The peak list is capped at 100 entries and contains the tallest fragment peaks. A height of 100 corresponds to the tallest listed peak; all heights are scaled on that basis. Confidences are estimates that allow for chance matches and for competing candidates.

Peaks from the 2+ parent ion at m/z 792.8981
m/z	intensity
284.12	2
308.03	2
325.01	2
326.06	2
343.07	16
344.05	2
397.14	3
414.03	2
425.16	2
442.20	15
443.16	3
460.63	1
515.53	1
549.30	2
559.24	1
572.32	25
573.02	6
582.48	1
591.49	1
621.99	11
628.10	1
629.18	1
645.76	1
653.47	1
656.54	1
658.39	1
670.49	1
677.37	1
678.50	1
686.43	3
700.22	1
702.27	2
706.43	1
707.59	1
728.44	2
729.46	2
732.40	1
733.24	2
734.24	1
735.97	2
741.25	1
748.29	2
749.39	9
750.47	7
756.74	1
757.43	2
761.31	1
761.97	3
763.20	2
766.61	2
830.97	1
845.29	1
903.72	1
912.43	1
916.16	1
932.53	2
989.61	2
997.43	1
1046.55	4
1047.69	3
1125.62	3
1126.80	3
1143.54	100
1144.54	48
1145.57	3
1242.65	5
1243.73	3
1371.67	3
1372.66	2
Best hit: NVEVPGGGTNAEELAK
Match probability: 99%
Mods: none
Chemical formula: C66H109N19O26
Mass error: +1.6 ppm
Share of listed intensity explained: 70%
Backbone bonds with an ion: 6 of 15
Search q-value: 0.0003
Neutral mass: 1583.782 Da
Residues the ladder does not order: N1-V2, G8-K16
Identified fragments: 1143.54 y12+, 1144.54 y12+ M+1, 572.32 y5-NH3+ or y12++, 343.07 b3+, 442.20 b4+, 621.99 y13++, 1242.65 y13+, 1046.55 y11+, 686.43 y14++, 1243.73 y13+ M+1, 1371.67 y14+, 1047.69 y11+ M+1, 989.61 y10+, 932.53 y9+, 326.06 b3-NH3+, 1372.66 y14+ M+1

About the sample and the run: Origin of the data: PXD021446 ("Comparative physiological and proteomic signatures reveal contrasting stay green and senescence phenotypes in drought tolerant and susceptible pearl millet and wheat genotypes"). The study covers Triticum aestivum and [Pennisetum] glaucum subsp. monodii. Comparative physiological and proteomic study of drought stress responses in drought-tolerant and susceptible genotypes of pearl millet (843-22B, ICTP8203) and wheat (White Fife, TRI 5630). Roots, leaves and seeds were collected from well-watered control and drought-stressed plants with four biological replicates per condition to define stay-green and senescence proteome signatures. Peptides were produced with trypsin as the protease. Fragmentation: CID; instrument: LTQ Orbitrap Elite. Fragment tolerance: 0.5 m/z.